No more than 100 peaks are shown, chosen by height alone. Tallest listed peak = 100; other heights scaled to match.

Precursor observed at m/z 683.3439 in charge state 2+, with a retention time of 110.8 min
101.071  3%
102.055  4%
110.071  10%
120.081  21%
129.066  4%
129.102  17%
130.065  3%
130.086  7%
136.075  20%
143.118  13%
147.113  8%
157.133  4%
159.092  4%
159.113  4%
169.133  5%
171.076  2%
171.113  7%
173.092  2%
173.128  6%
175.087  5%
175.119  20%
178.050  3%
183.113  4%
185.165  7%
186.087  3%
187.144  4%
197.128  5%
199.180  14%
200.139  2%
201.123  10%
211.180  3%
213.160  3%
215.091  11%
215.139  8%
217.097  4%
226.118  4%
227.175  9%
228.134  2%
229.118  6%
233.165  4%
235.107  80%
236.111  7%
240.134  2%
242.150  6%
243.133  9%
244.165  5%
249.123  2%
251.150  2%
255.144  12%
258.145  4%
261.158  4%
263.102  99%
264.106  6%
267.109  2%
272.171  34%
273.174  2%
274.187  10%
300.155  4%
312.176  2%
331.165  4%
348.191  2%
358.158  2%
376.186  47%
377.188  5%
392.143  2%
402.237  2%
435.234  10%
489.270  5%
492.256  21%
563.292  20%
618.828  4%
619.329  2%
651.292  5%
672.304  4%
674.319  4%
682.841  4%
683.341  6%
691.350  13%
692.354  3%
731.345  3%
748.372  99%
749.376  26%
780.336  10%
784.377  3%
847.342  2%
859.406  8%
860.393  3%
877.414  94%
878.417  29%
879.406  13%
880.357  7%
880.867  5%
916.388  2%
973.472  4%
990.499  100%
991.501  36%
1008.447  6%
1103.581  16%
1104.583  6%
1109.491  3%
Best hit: DFILEGQAGYPR (firm)
Modified residues: none | Chemical formula: C62H92N16O19 | Theoretical neutral mass: 1364.6725 Da | Precursor mass error: +0.6 ppm | Share of listed intensity explained: 77% | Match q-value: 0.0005 | Precursor neutral mass: 1364.673 Da
Matched peaks:
m/z 101.071: Q immonium
m/z 102.055: E immonium
m/z 120.081: F immonium
m/z 129.066: int AG
m/z 136.075: Y immonium
m/z 175.119: y1
m/z 186.087: int GQ
m/z 199.180: int IL-CO
m/z 215.139: int LE-CO
m/z 227.175: int IL
m/z 233.165: int FI-CO
m/z 235.107: a2
m/z 236.111: a2 M+1
m/z 243.133: int LE
m/z 255.144: y2-NH3
m/z 261.158: int FI
m/z 263.102: b2
m/z 264.106: b2 M+1
m/z 272.171: y2
m/z 273.174: y2 M+1
m/z 300.155: int LEG
m/z 348.191: a3
m/z 376.186: b3
m/z 377.188: b3 M+1
m/z 435.234: y3
m/z 489.270: b4
m/z 492.256: y4
m/z 563.292: y5
m/z 674.319: y6-NH3
m/z 683.341: parent²⁺
m/z 691.350: y6
m/z 692.354: y6 M+1
m/z 731.345: y7-NH3
m/z 748.372: y7
m/z 749.376: y7 M+1
m/z 859.406: y8-H2O
m/z 860.393: y8-NH3
m/z 877.414: y8
m/z 878.417: y8 M+1
m/z 973.472: y9-NH3
m/z 990.499: y9
m/z 991.501: y9 M+1
m/z 1103.581: y10
m/z 1104.583: y10 M+1

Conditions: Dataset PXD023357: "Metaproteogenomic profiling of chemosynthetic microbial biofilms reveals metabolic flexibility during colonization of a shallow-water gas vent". The sample: organism: microbial mat metagenome (Epsilon- and Gammaproteobacteria); material: filamentous microbial biofilm; setting: shallow-water marine gas vent, about 3 m depth; extract: total protein, Laemmli buffer and urea, in-gel trypsin digest; method: label-free nanoLC-MS/MS, C18, Q Exactive HF, data-dependent acquisition. The peptides result from digestion with trypsin.